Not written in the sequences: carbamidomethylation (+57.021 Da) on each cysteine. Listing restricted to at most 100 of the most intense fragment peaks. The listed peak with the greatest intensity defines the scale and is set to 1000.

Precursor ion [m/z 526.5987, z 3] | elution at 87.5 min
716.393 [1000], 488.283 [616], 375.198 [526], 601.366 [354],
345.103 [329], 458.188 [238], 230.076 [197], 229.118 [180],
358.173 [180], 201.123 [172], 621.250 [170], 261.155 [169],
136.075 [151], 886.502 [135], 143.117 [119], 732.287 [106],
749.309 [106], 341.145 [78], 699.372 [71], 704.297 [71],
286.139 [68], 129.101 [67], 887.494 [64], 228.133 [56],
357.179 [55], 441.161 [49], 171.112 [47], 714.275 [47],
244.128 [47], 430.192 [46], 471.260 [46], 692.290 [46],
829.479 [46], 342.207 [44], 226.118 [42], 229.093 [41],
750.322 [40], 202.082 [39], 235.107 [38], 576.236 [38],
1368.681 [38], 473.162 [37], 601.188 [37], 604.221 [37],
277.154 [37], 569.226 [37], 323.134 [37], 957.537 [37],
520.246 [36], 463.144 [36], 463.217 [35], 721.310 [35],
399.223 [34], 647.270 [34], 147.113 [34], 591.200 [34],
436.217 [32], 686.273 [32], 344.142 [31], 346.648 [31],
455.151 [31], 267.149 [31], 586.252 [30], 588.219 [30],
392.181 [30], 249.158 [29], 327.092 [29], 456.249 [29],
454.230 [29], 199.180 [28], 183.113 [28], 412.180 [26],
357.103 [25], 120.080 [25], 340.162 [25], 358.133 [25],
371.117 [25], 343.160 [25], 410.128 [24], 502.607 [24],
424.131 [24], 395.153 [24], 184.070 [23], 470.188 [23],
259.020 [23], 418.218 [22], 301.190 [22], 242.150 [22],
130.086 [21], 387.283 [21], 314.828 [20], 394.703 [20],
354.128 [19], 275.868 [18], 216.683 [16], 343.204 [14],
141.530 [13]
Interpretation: NDDLYAGIDLINNK [99%]
Modifications: none
Chemical formula: C68H108N18O25
Monoisotopic mass: 1576.7733 Da
Cleavages seen: 12 of 13
Order taken from the database: N1-D2
Fragment ions:
716.393 → y6
488.283 → y4
375.198 → y3
601.366 → y5
345.103 → b3
458.188 → b4
230.076 → b2
229.118 → internal DL
358.173 → y3-NH3
201.123 → internal DL-CO
621.250 → b5
261.155 → y2
136.075 → Imm-Y
886.502 → y8
143.117 → internal GI-CO
732.287 → b7-NH3
749.309 → b7
699.372 → y6-NH3
286.139 → internal GID
129.101 → y1-H2O
228.133 → internal IN
357.179 → internal AGID
441.161 → b4-NH3
171.112 → internal GI
244.128 → y2-NH3
430.192 → a4
471.260 → y4-NH3
692.290 → b6
829.479 → y7
229.093 → internal NN
202.082 → a2
235.107 → internal YA
604.221 → b5-NH3
277.154 → internal LY
957.537 → y9
463.217 → internal DLYA
721.310 → a7
399.223 → internal GIDL
147.113 → y1
344.142 → internal DDL
392.181 → internal DLY
249.158 → internal LY-CO
327.092 → b3-H2O
456.249 → internal DLIN
301.190 → y5^2+
242.150 → internal AGI
130.086 → y1-NH3

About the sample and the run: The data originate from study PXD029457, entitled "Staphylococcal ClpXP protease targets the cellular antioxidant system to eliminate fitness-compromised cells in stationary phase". The sample derives from Staphylococcus aureus. Protein digestion was performed with trypsin. Instrument: Orbitrap Fusion Lumos.